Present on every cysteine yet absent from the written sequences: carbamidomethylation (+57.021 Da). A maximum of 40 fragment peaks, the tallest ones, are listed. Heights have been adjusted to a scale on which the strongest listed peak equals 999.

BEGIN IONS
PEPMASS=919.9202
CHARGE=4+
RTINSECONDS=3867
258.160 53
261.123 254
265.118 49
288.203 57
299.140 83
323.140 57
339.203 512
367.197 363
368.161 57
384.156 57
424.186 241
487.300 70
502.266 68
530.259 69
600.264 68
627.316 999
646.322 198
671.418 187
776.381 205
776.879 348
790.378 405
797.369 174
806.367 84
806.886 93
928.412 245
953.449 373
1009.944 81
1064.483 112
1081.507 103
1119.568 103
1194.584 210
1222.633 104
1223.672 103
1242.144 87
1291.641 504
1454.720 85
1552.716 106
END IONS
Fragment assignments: y3 +YGK (367.197) | y4 +Y (530.259) | y5 +P (627.316) | y6 +Y (790.378) | y7 +Y (953.449) | y8 +Q (1081.507) | y9 +L (1194.584) | y10 +P (1291.641) | y10^2+ (646.322) | b16^3+ (600.264) | b17^2+ +G (928.412) | b18^2+ +Y (1009.944) | y8-NH3 (1064.483) | b14-NH3^2+ (797.369) | YP internal (261.123) | PLQ internal (339.203) | YFG internal (368.161) | GYY internal (384.156) | YYP internal (424.186) | PLQY internal (502.266)
Match: DEDKDKVGNIEYFGMGGYYGFPLQYYPYYGK (prob. 90%)
Calculated mass: 3675.6544 Da; Explained intensity: 73%; Bonds covered: 11 of 30; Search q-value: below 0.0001; Protein match: Sodium/potassium-transporting ATPase subunit beta-1 (Atp1b1, P14094); Position in protein: 219-249; Species: Mus musculus; Measured neutral mass: 3675.652 Da; Residues whose order the peaks leave open: D1-G16, Y19-F21, Y29-K31

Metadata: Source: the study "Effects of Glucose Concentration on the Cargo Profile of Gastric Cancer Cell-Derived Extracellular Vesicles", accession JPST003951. Sample species: Mus musculus. The study asks how glucose availability shapes the cargo of extracellular vesicles released by gastric cancer cells. GAN-KP mouse gastric cancer cells were cultured in normal glucose, high glucose or long-term high glucose (a model of chronic diabetes), and EVs from the conditioned media were profiled by proteomics and transcriptomics. Experimental condition: strain: GAN-KP gastric cancer cells; material: extracellular vesicles from conditioned medium. The protein sample was treated with trypsin for digestion. Instrument = Q Exactive.